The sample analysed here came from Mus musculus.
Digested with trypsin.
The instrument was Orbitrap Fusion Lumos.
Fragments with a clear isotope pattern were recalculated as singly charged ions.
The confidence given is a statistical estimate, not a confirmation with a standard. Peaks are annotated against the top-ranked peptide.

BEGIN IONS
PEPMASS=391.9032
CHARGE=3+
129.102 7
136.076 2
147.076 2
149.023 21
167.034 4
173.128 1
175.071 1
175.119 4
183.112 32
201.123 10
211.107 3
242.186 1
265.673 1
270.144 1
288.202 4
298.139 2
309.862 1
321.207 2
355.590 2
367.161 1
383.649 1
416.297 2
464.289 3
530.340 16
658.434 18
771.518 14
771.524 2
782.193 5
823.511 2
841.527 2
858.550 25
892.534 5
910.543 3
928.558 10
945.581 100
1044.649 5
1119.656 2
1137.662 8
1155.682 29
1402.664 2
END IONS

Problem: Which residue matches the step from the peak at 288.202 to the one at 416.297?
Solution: Peak-to-peak difference 128.095; matches lysine (K), residue mass 128.095.

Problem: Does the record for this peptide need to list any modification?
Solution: No modification to report.

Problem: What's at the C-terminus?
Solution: It is arginine (R).

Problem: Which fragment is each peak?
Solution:
  175.119 y1 +R
  288.202 y2 +L
  416.297 y3 +K
  530.340 y4 +N
  265.673 y4^2
  658.434 y5 +K
  771.518 y6 +L
  858.550 y7 +S
  945.581 y8 +S
  1044.649 y9 +V
  321.207 y5-NH3^2
  841.527 y7-NH3
  928.558 y8-NH3
  464.289 y8-H2O^2
  211.107 b2-H2O
  298.139 b3-H2O
  201.123 a2
  147.076 internal SS-CO
  175.071 internal SS
  242.186 internal LK

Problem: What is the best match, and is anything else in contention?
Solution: {"EVSSLKNKLR": "99%"}

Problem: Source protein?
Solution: Myosin-9 (Myh9, Q8VDD5), residues 1913 to 1922.

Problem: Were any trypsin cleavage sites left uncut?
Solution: Number missed: 2, directly after K6 and K8.

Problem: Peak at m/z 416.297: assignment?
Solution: What appears at m/z 416.297 is y3, namely the last 3 residues (KLR), charge 1+.

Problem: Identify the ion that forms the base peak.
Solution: m/z 945.581 is assigned as y8, that is, the last 8 residues (SSLKNKLR), charge 1+.